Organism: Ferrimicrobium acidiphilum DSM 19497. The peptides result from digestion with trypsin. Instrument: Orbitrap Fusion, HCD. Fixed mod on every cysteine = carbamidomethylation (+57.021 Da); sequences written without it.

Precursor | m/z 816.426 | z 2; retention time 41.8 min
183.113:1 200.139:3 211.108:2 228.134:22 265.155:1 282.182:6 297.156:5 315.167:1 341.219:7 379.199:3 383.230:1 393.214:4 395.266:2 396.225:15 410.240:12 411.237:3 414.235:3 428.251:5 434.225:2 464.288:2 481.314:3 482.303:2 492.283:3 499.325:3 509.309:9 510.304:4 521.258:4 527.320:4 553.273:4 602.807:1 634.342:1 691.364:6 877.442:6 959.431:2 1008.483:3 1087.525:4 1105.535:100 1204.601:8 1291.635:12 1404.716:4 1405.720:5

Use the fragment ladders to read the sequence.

The precursor appears at m/z 816.426 with charge 2+; its neutral mass is 1630.837 Da.

y ladder from the C-terminus, baseline water + proton = 19.018:
y(n) 434.225: +415.207 = an unassigned stretch
y(n) 521.258: +87.033 = S
y(n) 634.342: +113.084 = L/I
y(n) 691.364: +57.022 = G
y(n) 877.442: +186.078 = W
y(n) 1008.483: +131.041 = M
y(n) 1105.535: +97.052 = P
y(n) 1204.601: +99.066 = V
y(n) 1291.635: +87.034 = S
y(n) 1404.716: +113.081 = L/I
Going from the last y ion to the whole peptide (MH+): 227.13 = a gap that fits A + R, or L/I + N, or Q + V (order open)

b-ion series, N-terminus onward, starting at 1.007 (a proton):
b2 228.134: +227.127 = a gap that fits A + R, or L/I + N, or Q + V (order open)
b3 341.219: +113.085 = L/I
b4 428.251: +87.032 = S
b5 527.320: +99.069 = V

Sequence with mass gaps: (227.127 Da)LSVPMWGLS(415.207 Da). Read L as L or I.

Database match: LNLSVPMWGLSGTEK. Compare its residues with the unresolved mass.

227.127 = LN (calculated 227.127)
415.207 = GTEK (calculated 415.207)
The whole peptide comes to 1630.839 Da, against 1630.837 measured.

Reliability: 99%
Identified fragments:
y10: 1105.54
b2: 228.13
y12: 1291.64
b4-18: 410.24
b5-18: 509.31
y11: 1204.60
b3: 341.22
y7: 691.36
y8: 877.44
y13 13C: 1405.72
b4: 428.25
internal NLS-18: 297.16
y13: 1404.72
y10^2+: 553.27
y5: 521.26
b5: 527.32
y10-18: 1087.53
a5: 499.33
internal NLSV: 414.24
a2: 200.14
y9: 1008.48
b2-17: 211.11
y4: 434.23
y6: 634.34
y11^2+: 602.81
internal NLS: 315.17